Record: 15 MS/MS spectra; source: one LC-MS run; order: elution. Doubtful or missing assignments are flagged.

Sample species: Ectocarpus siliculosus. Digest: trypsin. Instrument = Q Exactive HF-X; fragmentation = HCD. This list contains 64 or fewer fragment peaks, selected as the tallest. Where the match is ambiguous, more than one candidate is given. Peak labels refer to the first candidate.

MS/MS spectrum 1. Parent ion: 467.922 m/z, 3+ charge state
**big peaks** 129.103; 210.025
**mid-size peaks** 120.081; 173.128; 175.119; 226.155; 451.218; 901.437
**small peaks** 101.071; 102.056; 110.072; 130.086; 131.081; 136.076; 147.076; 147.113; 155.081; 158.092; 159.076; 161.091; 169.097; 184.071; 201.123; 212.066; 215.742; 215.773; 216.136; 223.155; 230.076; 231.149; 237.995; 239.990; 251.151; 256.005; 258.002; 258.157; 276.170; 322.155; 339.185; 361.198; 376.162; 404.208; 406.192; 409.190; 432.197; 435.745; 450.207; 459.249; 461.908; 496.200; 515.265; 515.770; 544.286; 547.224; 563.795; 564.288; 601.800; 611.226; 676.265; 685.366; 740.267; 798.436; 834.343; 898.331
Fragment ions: 102.056 (Imm-E), 120.081 (Imm-F), 158.092 (y1-NH3+), 175.119 (y1+), 258.157 (b2-H2O+), 276.170 (b2+), 451.218 (y8++), 515.265 (y9++), 515.770 (y9++ isotope), 563.795 (y10++), 901.437 (y8+)
Best hit: FKPKPGENTVER
Match confidence: 0.55
Other contenders: other (confidence 0.45)

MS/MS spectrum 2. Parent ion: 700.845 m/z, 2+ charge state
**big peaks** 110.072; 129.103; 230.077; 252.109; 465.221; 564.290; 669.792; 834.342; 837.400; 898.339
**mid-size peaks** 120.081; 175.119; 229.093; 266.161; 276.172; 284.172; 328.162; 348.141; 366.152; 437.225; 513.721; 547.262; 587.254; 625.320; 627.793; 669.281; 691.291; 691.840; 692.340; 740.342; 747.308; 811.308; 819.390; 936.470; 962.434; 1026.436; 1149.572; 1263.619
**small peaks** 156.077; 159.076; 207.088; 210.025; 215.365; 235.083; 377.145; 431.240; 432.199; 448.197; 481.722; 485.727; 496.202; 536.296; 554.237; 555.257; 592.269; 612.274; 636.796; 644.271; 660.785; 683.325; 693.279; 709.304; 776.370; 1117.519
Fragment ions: 110.072 (Imm-H), 120.081 (Imm-F), 129.103 (y1-H2O+), 229.093 (internal NN), 235.083 (b2-NH3+), 252.109 (b2+), 266.161 (y2-H2O+), 284.172 (y2+), 328.162 (internal NNV), 348.141 (b3-H2O+), 366.152 (b3+), 431.240 (y3+), 437.225 (a4+), 448.197 (b4-NH3+), 465.221 (b4+), 485.727 (b9++), 536.296 (a5+), 547.262 (b5-NH3+), 554.237 (internal PN[Deamidated]GHF), 564.290 (b5+), 625.320 (y5+), 627.793 (b11++), 691.291 (internal PN[Deamidated]GHFH), 691.840 (prec-H2O++), 692.340 (prec-H2O++ isotope), 740.342 (y6+), 776.370 (b7+), 837.400 (y7+), 936.470 (y8+), 1117.519 (b10+), 1149.572 (y10+), 1263.619 (y11+)
Best hit: HNNVVPN[Deamidated]GHFHK
Match confidence: 0.99
Other contenders: none
Chemical formula: C62H89N21O17; Protein: 60S ribosomal protein L13 (Esi_0084_0036, D7G7K6); Organism: Ectocarpus siliculosus; Order not shown by the fragments: G8-H9

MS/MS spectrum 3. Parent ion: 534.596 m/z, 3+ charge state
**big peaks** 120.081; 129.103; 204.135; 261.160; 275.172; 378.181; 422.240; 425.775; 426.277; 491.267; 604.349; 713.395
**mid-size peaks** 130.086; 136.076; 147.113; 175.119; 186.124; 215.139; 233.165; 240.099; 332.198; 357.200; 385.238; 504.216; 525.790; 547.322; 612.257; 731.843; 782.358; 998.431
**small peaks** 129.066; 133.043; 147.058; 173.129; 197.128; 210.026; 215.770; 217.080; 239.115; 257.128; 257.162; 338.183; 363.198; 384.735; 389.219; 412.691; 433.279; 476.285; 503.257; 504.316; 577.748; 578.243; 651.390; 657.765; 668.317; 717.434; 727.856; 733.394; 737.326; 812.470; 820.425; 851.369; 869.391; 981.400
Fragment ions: 120.081 (Imm-F), 129.103 (y1-H2O+), 130.086 (y1-NH3+), 136.076 (Imm-Y), 147.113 (y1+), 186.124 (y2-H2O+), 204.135 (y2+), 378.181 (y3+), 491.267 (y4+), 604.349 (y5+), 668.317 (b5+), 727.856 (y12++), 733.394 (y6+), 782.358 (b6+), 820.425 (y7+), 869.391 (b7+), 981.400 (b8-NH3+), 998.431 (b8+)
Best hit: FNRYSNSELLC[Propionamide]GK
Match confidence: 0.75
Other contenders: other (confidence 0.25)

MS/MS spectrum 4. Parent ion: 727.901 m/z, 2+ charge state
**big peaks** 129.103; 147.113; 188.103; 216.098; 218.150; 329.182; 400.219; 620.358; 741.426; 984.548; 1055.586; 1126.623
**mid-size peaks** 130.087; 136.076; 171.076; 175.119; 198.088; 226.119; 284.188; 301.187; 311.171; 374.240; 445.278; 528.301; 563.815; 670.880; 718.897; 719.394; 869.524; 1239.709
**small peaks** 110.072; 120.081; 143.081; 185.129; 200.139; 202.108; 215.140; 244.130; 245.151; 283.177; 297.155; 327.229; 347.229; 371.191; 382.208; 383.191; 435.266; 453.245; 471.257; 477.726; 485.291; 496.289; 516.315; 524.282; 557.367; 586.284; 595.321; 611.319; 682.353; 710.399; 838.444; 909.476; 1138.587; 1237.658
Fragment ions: 129.103 (y1-H2O+), 130.087 (y1-NH3+), 143.081 (internal AA), 147.113 (y1+), 185.129 (internal LA), 188.103 (a2+), 198.088 (b2-H2O+), 200.139 (y2-H2O+), 215.140 (internal TL), 216.098 (b2+), 218.150 (y2+), 226.119 (internal PQ), 244.130 (internal DK), 297.155 (internal PQA), 301.187 (a3+), 311.171 (b3-H2O+), 329.182 (b3+), 371.191 (internal LAAD), 374.240 (y4+), 382.208 (b4-H2O+), 383.191 (b4-NH3+), 400.219 (b4+), 435.266 (y9++), 445.278 (y5+), 453.245 (b5-H2O+), 471.257 (b5+), 516.315 (y6+), 524.282 (internal PQAAGV), 528.301 (y11++), 563.815 (y12++), 586.284 (b6+), 620.358 (y13++), 670.880 (y14++), 718.897 (prec-H2O++), 719.394 (prec-NH3++), 741.426 (y8+), 869.524 (y9+), 984.548 (y10+), 1055.586 (y11+), 1126.623 (y12+), 1138.587 (b12+), 1237.658 (b13+), 1239.709 (y13+)
Best hit: NTLAADKPQAAGVAK
Match confidence: 0.99
Other contenders: none
Chemical formula: C62H107N19O21; Protein: Extrinsic protein in photosystem II (Esi_0099_0089, D8LUC2); Organism: Ectocarpus siliculosus; Order not shown by the fragments: P8-Q9

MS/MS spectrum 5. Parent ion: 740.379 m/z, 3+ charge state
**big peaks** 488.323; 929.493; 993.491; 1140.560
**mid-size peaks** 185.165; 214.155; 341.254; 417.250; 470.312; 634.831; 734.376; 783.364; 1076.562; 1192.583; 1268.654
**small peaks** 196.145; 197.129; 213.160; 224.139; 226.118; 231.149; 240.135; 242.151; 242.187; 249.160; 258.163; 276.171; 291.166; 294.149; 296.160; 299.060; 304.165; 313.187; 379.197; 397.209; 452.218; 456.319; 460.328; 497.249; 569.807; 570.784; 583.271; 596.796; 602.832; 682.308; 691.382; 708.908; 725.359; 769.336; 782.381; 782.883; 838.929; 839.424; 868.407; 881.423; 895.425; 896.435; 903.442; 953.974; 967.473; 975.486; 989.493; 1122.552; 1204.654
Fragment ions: 214.155 (a2+), 224.139 (b2-H2O+), 242.151 (b2+), 291.166 (y3+), 296.160 (b3-NH3+), 313.187 (b3+), 397.209 (b4-NH3+), 583.271 (y5+), 596.796 (y11++), 725.359 (y13++), 734.376 (prec-H2O+++), 769.336 (y7+), 782.883 (y14++), 839.424 (y15++), 868.407 (y8+), 903.442 (y16++), 953.974 (y17++), 967.473 (y9+), 989.493 (y18++), 1192.583 (y11+)
Best hit: QLATQIN[Deamidated]EKPQVVGEYESGK
Match confidence: 0.70
Other contenders: QLATQ[Deamidated]INEKPQVVGEYESGK (confidence 0.30)
Protein: Flagellar associated protein, transcriptional coactivator-like protein (Esi_0061_0121, D8LR14); Organism: Ectocarpus siliculosus

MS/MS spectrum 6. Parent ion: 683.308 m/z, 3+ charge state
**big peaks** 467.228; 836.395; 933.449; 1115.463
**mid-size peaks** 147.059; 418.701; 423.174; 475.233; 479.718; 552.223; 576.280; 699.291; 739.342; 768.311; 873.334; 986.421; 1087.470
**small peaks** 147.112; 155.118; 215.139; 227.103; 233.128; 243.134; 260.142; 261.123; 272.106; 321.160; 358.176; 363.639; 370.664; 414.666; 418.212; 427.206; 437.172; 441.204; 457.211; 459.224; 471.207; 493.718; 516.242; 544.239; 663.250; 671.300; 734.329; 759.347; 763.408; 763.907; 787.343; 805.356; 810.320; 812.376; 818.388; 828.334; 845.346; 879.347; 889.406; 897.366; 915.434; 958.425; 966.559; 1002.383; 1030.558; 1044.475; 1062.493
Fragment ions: no ion series assigned
Best hit: no peptide assigned

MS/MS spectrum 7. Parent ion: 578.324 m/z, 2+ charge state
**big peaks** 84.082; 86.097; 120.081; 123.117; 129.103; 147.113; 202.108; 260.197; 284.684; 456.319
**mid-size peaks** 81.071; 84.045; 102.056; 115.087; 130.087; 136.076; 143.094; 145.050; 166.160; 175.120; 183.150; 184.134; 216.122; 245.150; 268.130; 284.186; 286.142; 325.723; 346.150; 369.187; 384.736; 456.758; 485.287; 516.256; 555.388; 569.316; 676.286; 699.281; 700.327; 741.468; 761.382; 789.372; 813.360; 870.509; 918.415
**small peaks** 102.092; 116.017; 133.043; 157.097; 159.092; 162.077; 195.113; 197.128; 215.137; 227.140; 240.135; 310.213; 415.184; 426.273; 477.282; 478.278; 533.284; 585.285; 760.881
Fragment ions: 84.045 (Imm-E-H2O), 84.082 (Imm-K-NH3), 86.097 (Imm-L/I), 102.056 (Imm-E), 129.103 (a1+), 130.087 (y1-NH3+), 147.113 (y1+), 157.097 (b1+), 159.092 (Imm-W), 260.197 (y2+), 268.130 (b2-H2O+), 286.142 (b2+), 310.213 (internal PVL), 415.184 (b3+), 456.319 (y4+), 555.388 (y5+), 569.316 (prec-H2O++), 700.327 (b5+), 741.468 (y6+), 870.509 (y7+)
Best hit: [Formyl]-KEEWVPVLK
Match confidence: 0.85
Other contenders: other (confidence 0.15)
Chemical formula: C55H86N12O15; Protein: Ferredoxin component (Esi_0059_0038, D8LQ48); Organism: Ectocarpus siliculosus; Order not shown by the fragments: P6-V7

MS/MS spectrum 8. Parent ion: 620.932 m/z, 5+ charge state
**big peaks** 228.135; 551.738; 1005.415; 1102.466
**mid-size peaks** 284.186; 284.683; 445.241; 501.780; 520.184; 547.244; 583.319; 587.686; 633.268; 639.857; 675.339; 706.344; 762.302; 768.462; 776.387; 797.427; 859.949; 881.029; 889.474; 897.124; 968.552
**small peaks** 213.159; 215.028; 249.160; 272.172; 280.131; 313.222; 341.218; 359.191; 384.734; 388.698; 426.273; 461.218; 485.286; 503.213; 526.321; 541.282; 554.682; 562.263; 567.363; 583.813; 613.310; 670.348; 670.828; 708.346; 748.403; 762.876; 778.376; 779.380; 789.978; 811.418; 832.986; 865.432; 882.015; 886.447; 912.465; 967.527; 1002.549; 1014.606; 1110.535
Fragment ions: 213.159 (b2+), 313.222 (internal LAK), 359.191 (internal TKE), 388.698 (y7++), 445.241 (y8++), 501.780 (y9++), 547.244 (y5+), 583.319 (y10++), 639.857 (y11++), 675.339 (y6+), 708.346 (y18+++), 776.387 (y7+), 889.474 (y8+), 897.124 (y24+++), 1002.549 (y9+), 1110.535 (y19++)
Best hit: VLAKPGTITPHNTFESELYILTKEEGGR
Match confidence: 0.90
Other contenders: none
Chemical formula: C139H222N36O44; Protein: Elongation factor Tu, chloroplastic (tufA, D1J725); Organism: Ectocarpus siliculosus; Order not shown by the fragments: V1-L2, A3-K4, P5-T9, H11-E17, E24-R28

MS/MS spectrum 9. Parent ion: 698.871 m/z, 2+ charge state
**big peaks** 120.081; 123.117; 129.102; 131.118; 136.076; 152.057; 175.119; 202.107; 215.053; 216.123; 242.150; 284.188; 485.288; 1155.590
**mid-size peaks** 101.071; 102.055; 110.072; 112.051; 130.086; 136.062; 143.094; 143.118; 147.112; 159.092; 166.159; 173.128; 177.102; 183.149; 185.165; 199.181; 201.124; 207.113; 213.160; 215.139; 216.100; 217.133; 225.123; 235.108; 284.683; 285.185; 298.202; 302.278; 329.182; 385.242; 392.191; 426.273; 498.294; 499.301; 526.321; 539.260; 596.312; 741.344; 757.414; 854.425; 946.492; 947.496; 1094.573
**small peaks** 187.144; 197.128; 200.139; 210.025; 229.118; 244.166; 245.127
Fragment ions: 101.071 (Imm-Q), 120.081 (Imm-F), 129.102 (y1-H2O+), 130.086 (y1-NH3+), 147.112 (y1+), 225.123 (b2-NH3+), 242.150 (b2+), 329.182 (b3+), 392.191 (y4+), 539.260 (y5+), 741.344 (y7+), 854.425 (y8+), 1155.590 (y11+)
Best hit: LQSTLIAMFAACK
Match confidence: 0.99
Other contenders: none
Chemical formula: C62H105N15O17S2; Protein: Sedoheptulose-bisphosphatase (SBP, D7FKR0); Organism: Ectocarpus siliculosus; Order not shown by the fragments: L1-Q2, T4-L5, A7-M8, A10-C12

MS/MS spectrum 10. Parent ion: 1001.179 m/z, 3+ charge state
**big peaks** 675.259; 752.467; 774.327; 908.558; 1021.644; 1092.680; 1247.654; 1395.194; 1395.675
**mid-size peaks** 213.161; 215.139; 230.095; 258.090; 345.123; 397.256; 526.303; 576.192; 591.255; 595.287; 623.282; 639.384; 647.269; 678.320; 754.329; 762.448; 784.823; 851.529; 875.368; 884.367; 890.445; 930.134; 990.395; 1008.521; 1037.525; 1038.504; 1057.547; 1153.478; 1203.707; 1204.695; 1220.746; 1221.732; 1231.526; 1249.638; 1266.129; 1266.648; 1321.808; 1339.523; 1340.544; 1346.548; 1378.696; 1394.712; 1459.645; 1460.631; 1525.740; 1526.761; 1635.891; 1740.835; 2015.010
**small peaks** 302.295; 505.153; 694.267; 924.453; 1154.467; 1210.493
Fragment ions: 213.161 (b2+), 345.123 (internal PC[Carbamidomethyl]S), 397.256 (y3+), 505.153 (internal PC[Carbamidomethyl]SC[Carbamidomethyl]), 526.303 (y4+), 576.192 (internal PC[Carbamidomethyl]SC[Carbamidomethyl]A), 639.384 (y5+), 675.259 (internal PC[Carbamidomethyl]SC[Carbamidomethyl]AV), 752.467 (y6+), 851.529 (y7+), 908.558 (y8+), 930.134 (y25+++), 1021.644 (y9+), 1057.547 (y19++), 1092.680 (y10+), 1203.707 (y11-NH3+), 1220.746 (y11+), 1266.129 (y23++), 1321.808 (y12+), 1394.712 (y25++), 1635.891 (y15+), 2015.010 (y18+)
Best hit: IVPC[Carbamidomethyl]SC[Carbamidomethyl]AVVTDYGEQTQALGVLLEHLK isolated at M+1
Match confidence: 0.99
Other contenders: none
Chemical formula: C131H214N34O42S2; Protein: 40S ribosomal protein S12 (Esi_0108_0011, D7FHF7); Organism: Ectocarpus siliculosus; Order not shown by the fragments: I1-V2, P3-C4, S5-V8, T10-Y12, G13-Q15, H25-K27

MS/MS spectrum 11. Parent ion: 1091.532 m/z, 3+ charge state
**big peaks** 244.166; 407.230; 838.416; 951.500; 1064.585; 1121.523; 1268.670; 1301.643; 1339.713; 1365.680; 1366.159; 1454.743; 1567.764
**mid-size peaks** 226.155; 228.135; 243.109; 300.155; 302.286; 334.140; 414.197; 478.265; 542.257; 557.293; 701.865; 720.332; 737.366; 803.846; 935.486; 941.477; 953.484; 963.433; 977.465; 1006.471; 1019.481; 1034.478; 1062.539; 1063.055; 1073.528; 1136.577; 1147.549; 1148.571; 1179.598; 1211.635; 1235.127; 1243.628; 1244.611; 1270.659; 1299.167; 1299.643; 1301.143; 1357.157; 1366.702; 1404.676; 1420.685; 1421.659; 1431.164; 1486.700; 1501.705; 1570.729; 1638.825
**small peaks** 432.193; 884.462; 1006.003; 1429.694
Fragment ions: 226.155 (y2-H2O+), 228.135 (internal IN), 243.109 (internal NQ), 244.166 (y2+), 300.155 (b3+), 407.230 (y3+), 414.197 (b4+), 432.193 (internal TC[Carbamidomethyl]VA), 478.265 (y4+), 542.257 (b5+), 720.332 (y6-NH3+), 737.366 (y6+), 838.416 (y7+), 941.477 (y17++), 951.500 (y8+), 1006.003 (y18++), 1062.539 (y19++), 1064.585 (y9+), 1179.598 (y21++), 1211.635 (y10+), 1235.127 (y22-NH3++), 1243.628 (y22++), 1268.670 (y11+), 1301.143 (y23++), 1301.643 (y23++ isotope), 1339.713 (y12+), 1357.157 (y24-NH3++), 1365.680 (y24++), 1420.685 (y25-H2O++), 1429.694 (y25++), 1454.743 (y13+), 1486.700 (y26++), 1638.825 (y15+)
Best hit: GEINQEDQSFLEDKALDAGFILTC[Carbamidomethyl]VAYPK isolated at M+1
Match confidence: 0.98
Other contenders: none
Chemical formula: C145H223N35O49S; Protein: Ferredoxin (petF, D1J717); Organism: Ectocarpus siliculosus; Order not shown by the fragments: G1-I3, S9-F10, D13-K14, A15-L16, C24-V25, P28-K29

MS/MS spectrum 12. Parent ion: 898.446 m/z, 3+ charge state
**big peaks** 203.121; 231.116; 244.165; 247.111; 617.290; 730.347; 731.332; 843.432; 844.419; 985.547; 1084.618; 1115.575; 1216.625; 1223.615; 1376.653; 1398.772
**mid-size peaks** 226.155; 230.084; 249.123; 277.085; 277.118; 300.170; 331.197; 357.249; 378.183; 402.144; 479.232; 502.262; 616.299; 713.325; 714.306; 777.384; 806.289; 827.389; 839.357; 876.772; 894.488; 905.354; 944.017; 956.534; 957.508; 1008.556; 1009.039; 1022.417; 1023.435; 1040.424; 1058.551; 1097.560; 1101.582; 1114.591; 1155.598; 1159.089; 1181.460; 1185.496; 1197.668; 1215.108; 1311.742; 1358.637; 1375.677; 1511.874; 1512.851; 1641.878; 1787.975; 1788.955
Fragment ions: 226.155 (y2-H2O+), 244.165 (y2+), 247.111 (b2+), 357.249 (y3+), 806.289 (b7+), 876.772 (prec-CH4SO+++), 894.488 (y15++), 905.354 (b8+), 944.017 (y16++), 985.547 (y8+), 1008.556 (y17++), 1084.618 (y9+), 1101.582 (y19++), 1159.089 (y20++), 1181.460 (b10+), 1215.108 (y21-NH3++), 1223.615 (y21++), 1311.742 (y11+), 1398.772 (y12+), 1511.874 (y13+), 1787.975 (y15+)
Best hit: VM[Oxidation]EDGEEVFELSNIVNEAWKLPK isolated at M+1
Match confidence: 0.99
Other contenders: none
Chemical formula: C120H186N28O40S; Protein: Imm downregulated 15 (Esi_0008_0225, D7G761); Organism: Ectocarpus siliculosus; Order not shown by the fragments: V1-M2, G5-E6, F9-E10, N13-I14, N16-K20, P22-K23

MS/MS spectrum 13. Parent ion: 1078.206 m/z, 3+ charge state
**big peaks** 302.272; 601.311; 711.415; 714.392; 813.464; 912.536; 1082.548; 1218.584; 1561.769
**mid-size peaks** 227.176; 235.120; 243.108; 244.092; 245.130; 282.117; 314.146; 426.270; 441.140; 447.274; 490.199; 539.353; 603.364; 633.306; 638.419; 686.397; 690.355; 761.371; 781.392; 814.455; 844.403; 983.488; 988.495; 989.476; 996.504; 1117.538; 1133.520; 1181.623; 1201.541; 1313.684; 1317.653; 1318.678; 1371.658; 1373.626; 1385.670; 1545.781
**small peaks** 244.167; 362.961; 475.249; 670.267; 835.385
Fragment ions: 227.176 (b2+), 426.270 (b4+), 475.249 (y3+), 490.199 (internal VDQM[Oxidation]), 539.353 (b5+), 633.306 (y5+), 638.419 (b6+), 761.371 (y6+), 781.392 (y13++), 983.488 (b9+), 988.495 (y8+), 1117.538 (y9+), 1181.623 (b11+), 1201.541 (y10-NH3+), 1218.584 (y10+), 1317.653 (y11+), 1561.769 (y13+)
Best hit: LIAQLVDDDVVDQM[Oxidation]VPFVTENIQSANWR isolated at M+1
Match confidence: 0.99
Other contenders: none
Chemical formula: C142H223N37O47S; Protein: Importin N-terminal domain-containing protein (Esi_0013_0190, D8LEE3); Organism: Ectocarpus siliculosus; Order not shown by the fragments: A3-Q4, D12-V15, P16-F17, N21-I22, S24-A25, N26-R28

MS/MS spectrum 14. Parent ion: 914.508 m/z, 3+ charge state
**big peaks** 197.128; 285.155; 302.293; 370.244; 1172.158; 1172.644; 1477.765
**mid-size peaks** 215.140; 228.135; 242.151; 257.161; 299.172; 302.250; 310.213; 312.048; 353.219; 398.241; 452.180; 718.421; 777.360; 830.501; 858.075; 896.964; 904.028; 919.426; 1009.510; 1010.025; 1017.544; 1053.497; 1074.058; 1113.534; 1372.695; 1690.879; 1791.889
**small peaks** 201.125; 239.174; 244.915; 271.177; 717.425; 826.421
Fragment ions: 242.151 (b3+), 271.177 (y2-NH3+), 285.155 (internal AGGV), 299.172 (b4+), 310.213 (internal PVI), 353.219 (internal GVPV), 370.244 (a5+), 398.241 (b5+), 717.425 (y6+), 830.501 (y7+), 1017.544 (y17++), 1172.158 (y20++), 1477.765 (y12+), 1690.879 (y14+)
Best hit: LAGGVPVILETNVEEEFLLTAEKLR isolated at M+1
Match confidence: 0.80
Other contenders: LAGGVPVILETN[Deamidated]VEEEFLLTAEKLR (confidence 0.10)
Protein: Aspartate Aminotransferase (Esi_0128_0018, D8LDX0); Organism: Ectocarpus siliculosus

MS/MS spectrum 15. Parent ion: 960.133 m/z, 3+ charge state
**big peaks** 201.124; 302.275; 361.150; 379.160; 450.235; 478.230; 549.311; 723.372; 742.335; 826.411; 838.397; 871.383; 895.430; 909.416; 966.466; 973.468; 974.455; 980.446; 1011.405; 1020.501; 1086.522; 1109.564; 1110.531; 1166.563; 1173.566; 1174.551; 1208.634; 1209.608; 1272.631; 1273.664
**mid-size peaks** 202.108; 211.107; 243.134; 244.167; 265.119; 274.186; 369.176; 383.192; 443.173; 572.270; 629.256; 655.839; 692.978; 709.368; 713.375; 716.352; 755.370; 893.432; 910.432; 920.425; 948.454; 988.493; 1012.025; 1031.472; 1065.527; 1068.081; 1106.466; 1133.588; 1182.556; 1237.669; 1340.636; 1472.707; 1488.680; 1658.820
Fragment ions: 265.119 (b2+), 274.186 (y2+), 361.150 (b3-H2O+), 379.160 (b3+), 443.173 (internal PSEE), 450.235 (a4+), 478.230 (b4+), 549.311 (y5+), 629.256 (internal PSEEW), 742.335 (internal PSEEWL), 826.411 (y7+), 973.468 (y8+), 1086.522 (y9+), 1106.466 (b9+), 1109.564 (y10-CH4SO+), 1173.566 (y10+), 1208.634 (y11-CH4SO+), 1272.631 (y11+), 1488.680 (b13-H2O+), 1658.820 (y15+)
Best hit: YTNVPSEEWLEGTVVSIM[Oxidation]NYGAFVR isolated at M+1
Match confidence: 0.99
Other contenders: none
Chemical formula: C130H193N31O41S; Protein: 30S ribosomal protein S1 (Esi_0038_0064, D8LLY2); Organism: Ectocarpus siliculosus; Order not shown by the fragments: Y1-T2, P5-W9, E11-V14, N19-Y20, G21-F23, V24-R25